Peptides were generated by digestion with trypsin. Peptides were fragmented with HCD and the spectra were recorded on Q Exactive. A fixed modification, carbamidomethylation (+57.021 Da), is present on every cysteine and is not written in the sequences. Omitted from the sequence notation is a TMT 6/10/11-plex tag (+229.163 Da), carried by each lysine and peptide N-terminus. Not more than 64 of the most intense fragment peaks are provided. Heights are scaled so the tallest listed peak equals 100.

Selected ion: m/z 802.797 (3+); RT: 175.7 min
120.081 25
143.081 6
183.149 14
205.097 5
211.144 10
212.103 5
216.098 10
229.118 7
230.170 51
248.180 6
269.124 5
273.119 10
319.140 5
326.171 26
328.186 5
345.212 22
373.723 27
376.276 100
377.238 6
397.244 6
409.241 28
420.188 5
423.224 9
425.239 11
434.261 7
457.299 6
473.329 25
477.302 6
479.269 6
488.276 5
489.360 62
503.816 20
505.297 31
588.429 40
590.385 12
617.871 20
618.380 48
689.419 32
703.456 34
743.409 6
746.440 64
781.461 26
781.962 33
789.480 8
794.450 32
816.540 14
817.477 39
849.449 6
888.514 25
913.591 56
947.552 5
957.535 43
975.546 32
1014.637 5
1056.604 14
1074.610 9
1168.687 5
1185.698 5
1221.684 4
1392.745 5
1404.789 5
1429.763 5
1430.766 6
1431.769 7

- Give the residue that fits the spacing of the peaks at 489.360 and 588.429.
  For a gap of 99.069, the match is valine (V), with residue mass 99.068.

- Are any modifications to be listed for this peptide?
  Modifications to report: none.

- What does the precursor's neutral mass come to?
  2405.369 Da, from (m/z − 1.00728) × 3.

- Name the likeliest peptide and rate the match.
  - FGAIAGAASVFGNTPLDVIK, 99%

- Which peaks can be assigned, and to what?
  imm F (120.081), int(AA) (143.081), int(PL-CO) (183.149), int(FG) (205.097), int(PL) (211.144), int(NT) (216.098), int(LD) (229.118), whole tag (230.170), int(GNT) (273.119), int(FGN) (319.140), int(PLD) (326.171), int(LDV) (328.186), y1 (376.276), b1 (377.238), int(FGNT) (420.188), int(PLDV) (425.239), b2 (434.261), y6++ (457.299), a3 (477.302), y2 (489.360), b3 (505.297), y3 (588.429), a4 (590.385), b4 (618.380), b5 (689.419), y4 (703.456), b6 (746.440), a7 (789.480), y5 (816.540), b7 (817.477), b8 (888.514), y6 (913.591), a9 (947.552), b9-H2O (957.535), b9 (975.546), y7 (1014.637), b10-H2O (1056.604), b10 (1074.610), y9-NH3 (1168.687), y9 (1185.698), b11 (1221.684), b13 (1392.745)

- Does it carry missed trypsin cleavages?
  It has none.